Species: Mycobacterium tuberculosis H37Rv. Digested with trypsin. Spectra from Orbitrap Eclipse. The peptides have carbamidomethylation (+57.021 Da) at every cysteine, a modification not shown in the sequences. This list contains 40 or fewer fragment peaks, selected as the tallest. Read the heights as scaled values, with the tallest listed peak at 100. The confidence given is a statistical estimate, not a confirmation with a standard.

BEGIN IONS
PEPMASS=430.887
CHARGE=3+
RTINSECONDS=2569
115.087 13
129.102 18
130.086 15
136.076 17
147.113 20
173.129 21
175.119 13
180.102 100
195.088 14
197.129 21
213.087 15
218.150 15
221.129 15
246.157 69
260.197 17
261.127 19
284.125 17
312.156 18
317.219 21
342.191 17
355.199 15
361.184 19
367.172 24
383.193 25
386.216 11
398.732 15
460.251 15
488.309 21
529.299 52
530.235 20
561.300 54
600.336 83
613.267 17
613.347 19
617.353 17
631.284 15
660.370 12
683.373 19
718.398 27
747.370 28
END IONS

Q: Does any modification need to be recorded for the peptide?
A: No, none.

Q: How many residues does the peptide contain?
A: The peptide is 12 residues long.

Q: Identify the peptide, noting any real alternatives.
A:
1) HGTAYTVTVDAR (99%)

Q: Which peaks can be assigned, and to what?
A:
imm Y	136.076
y1	175.119
b2	195.088
y2	246.157
y3	361.184
b4	367.172
y4	460.251
b5	530.235
y5	561.300
b6-H2O	613.267
b6	631.284
y6	660.370
Probable co-eluting peptide: LM(ox)APDVAK [z=2] - y1 147.113, y2 218.150, b2 261.127, y3 317.219, y5 529.299, y6 600.336, y7 747.370